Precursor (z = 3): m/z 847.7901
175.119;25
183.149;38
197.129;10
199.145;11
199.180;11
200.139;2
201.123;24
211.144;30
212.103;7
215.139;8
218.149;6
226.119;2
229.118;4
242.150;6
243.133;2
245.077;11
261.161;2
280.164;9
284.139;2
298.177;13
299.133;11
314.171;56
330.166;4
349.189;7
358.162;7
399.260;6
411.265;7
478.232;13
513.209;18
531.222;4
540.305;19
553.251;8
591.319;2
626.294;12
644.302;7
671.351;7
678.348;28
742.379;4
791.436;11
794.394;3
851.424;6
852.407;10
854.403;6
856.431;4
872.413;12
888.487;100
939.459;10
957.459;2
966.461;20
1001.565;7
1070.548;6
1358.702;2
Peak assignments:
218.149 y2
349.189 y3
478.232 y4
591.319 y5
678.348 y6
791.436 y7
888.487 y8
1001.565 y9
1358.702 y12
199.145 b2
314.171 b3
856.431 b8
957.459 b9
1070.548 b10
200.139 y2-H2O
201.123 y2-NH3
671.351 y12-NH3^2
939.459 b9-H2O
183.149 internal IP-CO
197.129 internal TI-H2O
211.144 internal IP
212.103 internal PN
215.139 internal TI
229.118 internal DI
243.133 internal EL
245.077 internal DE
280.164 internal PIS-H2O
298.177 internal PIS
299.133 internal PNS
330.166 internal SIE
358.162 internal LDE
531.222 internal PNSMT
540.305 internal PISIE
644.302 internal PNSMTI
Suggested sequence: VVDIPNSMTILDELLPISIEMAK
Certainty: high, 99%
Modifications: none; Molecular formula: C113H193N25O36S2; Calculated mass: 2540.3481 Da; Bond coverage: 14 of 22; Measured neutral mass: 2540.348 Da

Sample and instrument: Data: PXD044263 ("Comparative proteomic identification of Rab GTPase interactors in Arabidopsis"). Sample organism: Arabidopsis thaliana. Experimental condition: strain: Col-0; material: roots; treatment: naphthyl acetic acid; dose: 5 µM; time: 3 days after treatment (17 days growth); medium: 0.3x Murashige and Skoog, 1% sucrose, liquid; extract: anti-GFP co-immunoprecipitation of crosslinked microsomes. The sample was digested using trypsin. MS used: Q Exactive.